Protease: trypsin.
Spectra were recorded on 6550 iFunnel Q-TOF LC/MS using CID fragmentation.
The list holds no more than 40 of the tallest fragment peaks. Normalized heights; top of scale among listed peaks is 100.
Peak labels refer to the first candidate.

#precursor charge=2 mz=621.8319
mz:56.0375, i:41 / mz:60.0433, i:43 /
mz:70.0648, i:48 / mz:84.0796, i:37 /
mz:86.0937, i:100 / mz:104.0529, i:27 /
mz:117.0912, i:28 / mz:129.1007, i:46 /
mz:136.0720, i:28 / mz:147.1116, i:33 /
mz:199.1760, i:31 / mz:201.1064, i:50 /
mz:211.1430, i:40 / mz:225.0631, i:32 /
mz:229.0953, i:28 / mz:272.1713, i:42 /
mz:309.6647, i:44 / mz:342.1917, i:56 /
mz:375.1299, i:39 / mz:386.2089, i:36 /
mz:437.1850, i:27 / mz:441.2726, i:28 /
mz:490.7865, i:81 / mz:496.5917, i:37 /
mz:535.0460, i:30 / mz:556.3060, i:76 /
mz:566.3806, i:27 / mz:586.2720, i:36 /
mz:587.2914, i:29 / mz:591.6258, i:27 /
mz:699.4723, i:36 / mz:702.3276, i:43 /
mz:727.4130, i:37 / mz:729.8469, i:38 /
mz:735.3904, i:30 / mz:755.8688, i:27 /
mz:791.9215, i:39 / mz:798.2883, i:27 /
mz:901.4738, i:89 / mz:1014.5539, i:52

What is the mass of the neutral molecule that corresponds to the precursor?
Take the m/z, subtract 1.00728, multiply what remains by 2, and you get 1241.649 Da.

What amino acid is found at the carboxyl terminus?
R, arginine.

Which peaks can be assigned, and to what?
[(86.0937, "imm(L/I)"), (901.4738, "y8"), (556.3060, "y10^2"), (1014.5539, "y9"), (201.1064, "a2"), (70.0648, "imm(P)"), (60.0433, "imm(S)"), (272.1713, "y2"), (727.4130, "y6"), (386.2089, "y3"), (104.0529, "imm(M)")]

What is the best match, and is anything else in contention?
MPISSDLLNPR
Reliability: confident

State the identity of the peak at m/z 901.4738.
The ion observed at m/z 901.4738 is y8. It represents the last 8 residues (SSDLLNPR), charge 1+.

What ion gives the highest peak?
m/z 86.0937, ion imm(L/I), the immonium ion of leucine or isoleucine.

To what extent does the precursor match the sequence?
Theoretical m/z 621.8292; mass error +4.4 ppm.